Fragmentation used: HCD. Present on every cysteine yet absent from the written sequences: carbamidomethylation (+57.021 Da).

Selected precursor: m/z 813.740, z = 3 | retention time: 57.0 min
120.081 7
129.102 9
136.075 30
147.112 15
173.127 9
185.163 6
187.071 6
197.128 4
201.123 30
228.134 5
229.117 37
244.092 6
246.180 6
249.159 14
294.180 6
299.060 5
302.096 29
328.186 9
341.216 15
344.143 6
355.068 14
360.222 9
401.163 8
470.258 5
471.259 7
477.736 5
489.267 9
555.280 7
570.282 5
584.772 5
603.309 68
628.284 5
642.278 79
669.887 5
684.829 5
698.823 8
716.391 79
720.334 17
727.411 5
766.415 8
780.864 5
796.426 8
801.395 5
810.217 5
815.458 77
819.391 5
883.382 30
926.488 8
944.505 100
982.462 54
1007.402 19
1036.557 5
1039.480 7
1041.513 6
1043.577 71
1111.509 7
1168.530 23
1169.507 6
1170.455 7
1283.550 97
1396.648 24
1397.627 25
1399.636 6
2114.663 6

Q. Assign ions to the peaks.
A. {"y1": 147.112, "y2": 246.180, "y3": 360.222, "y4": 489.267, "y5": 603.309, "y6": 716.391, "y7": 815.458, "y8": 944.505, "y9": 1043.577, "b6": 720.334, "b7": 883.382, "b8": 982.462, "b9": 1039.480, "b10": 1168.530, "b10(2+)": 584.772, "b11": 1283.550, "b11(2+)": 642.278, "b12": 1396.648, "b12(2+)": 698.823, "y1-H2O": 129.102, "y4-H2O": 471.259, "y8-H2O": 926.488, "a2": 249.159, "int(GE)": 187.071, "int(DI-CO)": 201.123, "int(IN)": 228.134, "int(DI)": 229.117, "int(NE)": 244.092, "int(GED)": 302.096, "int(DIV)": 328.186, "imm(Y)": 136.075}

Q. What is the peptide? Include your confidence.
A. IYGRDDYVGEDIVEVINENVK
Probability correct: 99%

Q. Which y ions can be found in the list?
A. y1, y2, y3, y4, y5, y6, y7, y8 and y9.

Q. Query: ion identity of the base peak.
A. Peak at m/z 944.505, assigned y8: the last 8 residues (EVINENVK), charge 1+.